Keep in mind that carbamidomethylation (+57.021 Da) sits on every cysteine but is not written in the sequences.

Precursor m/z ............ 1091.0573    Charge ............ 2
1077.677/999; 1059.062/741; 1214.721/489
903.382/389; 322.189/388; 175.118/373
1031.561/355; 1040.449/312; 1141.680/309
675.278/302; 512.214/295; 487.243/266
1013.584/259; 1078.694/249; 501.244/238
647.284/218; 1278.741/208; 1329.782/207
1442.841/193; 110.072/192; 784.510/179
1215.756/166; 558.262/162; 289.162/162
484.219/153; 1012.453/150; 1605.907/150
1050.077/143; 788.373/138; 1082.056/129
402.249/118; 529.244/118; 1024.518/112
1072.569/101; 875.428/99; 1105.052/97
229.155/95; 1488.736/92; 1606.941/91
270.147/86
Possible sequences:
* SGETHYLDHPLM(+15.99)GVIIQVR	0.90
Molecular formula: C96H153N27O29S
Calculated monoisotopic mass: 2180.1048 Da
Precursor mass error: -2.2 ppm
Share of listed intensity explained: 54%
Protein: Peptidoglycan binding protein CsiV (VC_1887, Q9KQW1)
Location: 244-262
Species: Vibrio cholerae
Neutral mass: 2180.100 Da
Annotation:
110.072,immonium H
175.118,y1
402.249,y3
484.219,a5
512.214,b5
529.244,HYLD internal
647.284,a6
675.278,b6
784.510,y7
903.382,b8
1012.453,a9
1040.449,b9
1059.062,prec-CH4SO^2+
1077.677,y10-CH4SO
1082.056,prec-H2O^2+
1141.680,y10
1278.741,y11

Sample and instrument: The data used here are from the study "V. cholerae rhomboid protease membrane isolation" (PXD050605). The biological material was derived from Vibrio cholerae O1 biovar El Tor str. N16961. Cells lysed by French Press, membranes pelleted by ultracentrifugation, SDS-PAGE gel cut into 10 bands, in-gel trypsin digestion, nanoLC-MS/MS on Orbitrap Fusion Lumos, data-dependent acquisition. The sample: strain: N16961; material: membrane fraction; fraction: gel band 10. Proteolysis: trypsin. Which instrument? Orbitrap Fusion Lumos.